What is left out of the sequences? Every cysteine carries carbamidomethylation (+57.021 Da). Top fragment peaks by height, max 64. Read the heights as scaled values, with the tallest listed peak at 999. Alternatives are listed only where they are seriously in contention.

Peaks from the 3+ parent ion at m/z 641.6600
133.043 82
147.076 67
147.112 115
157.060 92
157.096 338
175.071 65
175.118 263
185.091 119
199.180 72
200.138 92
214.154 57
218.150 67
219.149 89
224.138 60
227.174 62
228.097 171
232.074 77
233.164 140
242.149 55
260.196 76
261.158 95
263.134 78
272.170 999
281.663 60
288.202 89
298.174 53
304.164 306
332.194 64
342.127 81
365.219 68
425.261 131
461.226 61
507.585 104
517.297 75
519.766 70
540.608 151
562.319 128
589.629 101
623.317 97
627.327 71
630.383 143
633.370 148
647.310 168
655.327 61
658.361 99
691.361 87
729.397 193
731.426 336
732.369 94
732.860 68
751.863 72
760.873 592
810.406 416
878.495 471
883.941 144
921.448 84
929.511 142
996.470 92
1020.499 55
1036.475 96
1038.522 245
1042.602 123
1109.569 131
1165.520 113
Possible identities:
#1 [Carbamyl]-LFVGGIKEDTEEHHLR: 50%
#2 [Carbamyl]-IFVGGIKEDTEEHHLR: 50%
The I/L forms fit the peaks equally well.
Peak identities, assuming the first: 175.118 [y1] | 288.202 [y2] | 425.261 [y3] | 562.319 [y4] | 281.663 [y4 2+] | 691.361 [y5] | 921.448 [y7] | 461.226 [y7 2+] | 1036.475 [y8] | 1165.520 [y9] | 647.310 [y10 2+] | 732.369 [y12 2+] | 760.873 [y13 2+] | 507.585 [y13 3+] | 810.406 [y14 2+] | 540.608 [y14 3+] | 883.941 [y15 2+] | 589.629 [y15 3+] | 157.096 [b1] | 304.164 [b2] | 751.863 [y13-H2O 2+]

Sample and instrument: The material is from Homo sapiens. Sample details: material: glioblastoma cell line cells. Precursor fragmentation: HCD.